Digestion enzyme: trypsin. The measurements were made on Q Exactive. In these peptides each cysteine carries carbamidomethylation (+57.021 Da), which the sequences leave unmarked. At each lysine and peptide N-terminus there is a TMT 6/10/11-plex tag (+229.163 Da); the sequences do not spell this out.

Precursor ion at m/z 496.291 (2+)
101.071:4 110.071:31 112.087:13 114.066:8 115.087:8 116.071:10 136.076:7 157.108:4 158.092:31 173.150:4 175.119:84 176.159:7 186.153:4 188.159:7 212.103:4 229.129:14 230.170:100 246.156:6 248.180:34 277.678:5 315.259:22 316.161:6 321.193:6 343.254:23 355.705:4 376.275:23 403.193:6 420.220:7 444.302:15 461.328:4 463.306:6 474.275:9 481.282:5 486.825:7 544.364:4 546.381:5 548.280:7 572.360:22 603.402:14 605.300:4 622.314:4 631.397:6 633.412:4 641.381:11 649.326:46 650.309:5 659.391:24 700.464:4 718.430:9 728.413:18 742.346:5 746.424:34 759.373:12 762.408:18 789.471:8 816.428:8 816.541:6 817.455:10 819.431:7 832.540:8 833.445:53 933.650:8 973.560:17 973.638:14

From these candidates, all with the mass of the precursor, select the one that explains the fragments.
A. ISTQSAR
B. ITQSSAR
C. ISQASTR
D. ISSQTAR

Answer: B (ITQSSAR).

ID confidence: near certain
Fragment matches: y1 at 175.119, y2 at 246.156, y4 at 420.220, y5 at 548.280, y6 at 649.326, b1 at 343.254, b2 at 444.302, b3 at 572.360, b4 at 659.391, b5 at 746.424, b6 at 817.455, y1-H2O at 157.108, y1-NH3 at 158.092, y2-NH3 at 229.129, y3-NH3 at 316.161, y4-NH3 at 403.193, b4-H2O at 641.381, b5-H2O at 728.413, a1 at 315.259, a3 at 544.364, a4 at 631.397, a5 at 718.430, a6 at 789.471, immonium Q at 101.071, immonium R-NH3 at 112.087, intact tag at 230.170